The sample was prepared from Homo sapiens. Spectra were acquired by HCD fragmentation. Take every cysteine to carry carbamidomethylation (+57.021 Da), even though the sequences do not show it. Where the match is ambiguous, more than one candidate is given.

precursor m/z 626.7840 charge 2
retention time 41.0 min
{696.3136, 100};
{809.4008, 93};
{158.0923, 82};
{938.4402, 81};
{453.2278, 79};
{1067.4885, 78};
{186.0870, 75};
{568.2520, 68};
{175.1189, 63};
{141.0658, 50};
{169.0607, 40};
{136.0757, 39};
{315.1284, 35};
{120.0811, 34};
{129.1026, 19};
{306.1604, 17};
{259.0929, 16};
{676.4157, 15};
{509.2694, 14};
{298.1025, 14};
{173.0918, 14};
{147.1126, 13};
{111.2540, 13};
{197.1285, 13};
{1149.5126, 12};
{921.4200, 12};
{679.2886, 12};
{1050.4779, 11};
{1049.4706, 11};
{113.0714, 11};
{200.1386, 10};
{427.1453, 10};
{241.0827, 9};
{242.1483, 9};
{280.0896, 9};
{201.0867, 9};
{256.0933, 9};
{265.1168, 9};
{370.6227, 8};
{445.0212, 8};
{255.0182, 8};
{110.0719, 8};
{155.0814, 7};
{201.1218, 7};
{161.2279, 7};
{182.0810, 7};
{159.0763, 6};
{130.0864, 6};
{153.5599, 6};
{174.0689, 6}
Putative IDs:
1) NAEELQDFMR (99%)
Mods: none
Precursor error: -1.5 ppm
Backbone bonds with an ion: 8 of 9
Protein match: RNA polymerase II-associated protein 3 (RPAP3, Q9H6T3)
Residues: 17-26
Species: Homo sapiens
Residues whose order the peaks leave open: N1-A2
Ions assigned:
175.1189  y1+
306.1604  y2+
453.2278  y3+
568.2520  y4+
696.3136  y5+
809.4008  y6+
938.4402  y7+
1067.4885  y8+
186.0870  b2+
315.1284  b3+
679.2886  y5-NH3+
921.4200  y7-NH3+
1049.4706  y8-H2O+
169.0607  b2-NH3+
298.1025  b3-NH3+
427.1453  b4-NH3+
158.0923  a2+
173.0918  internal AE-CO
201.0867  internal AE
241.0827  internal EE-H2O
242.1483  internal LQ
259.0929  internal EE
120.0811  imm F
1050.4779  y8-H2O+ isotope